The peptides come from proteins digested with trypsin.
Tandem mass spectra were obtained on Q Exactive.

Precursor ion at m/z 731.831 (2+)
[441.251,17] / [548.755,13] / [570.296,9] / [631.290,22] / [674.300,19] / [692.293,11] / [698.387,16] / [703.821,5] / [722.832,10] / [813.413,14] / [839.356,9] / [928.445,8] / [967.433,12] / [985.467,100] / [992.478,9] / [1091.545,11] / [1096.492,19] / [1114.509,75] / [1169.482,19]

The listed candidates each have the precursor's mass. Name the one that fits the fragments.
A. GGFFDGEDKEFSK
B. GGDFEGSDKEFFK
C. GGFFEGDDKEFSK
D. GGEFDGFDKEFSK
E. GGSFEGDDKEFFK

E; GGSFEGDDKEFFK. Per candidate, the matched b and y ions number 0 for A, 5 for B, 0 for C, 0 for D and 9 for E.

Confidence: 0.99
Ion assignments: y8 985.467; y9 1114.509; y10^2+ 631.290; b11 1169.482; y9-H2O 1096.492; y3 441.251; y5 698.387; y6 813.413; y9-H2O^2+ 548.755; precursor-H2O^2+ 722.832; y4 570.296; y7 928.445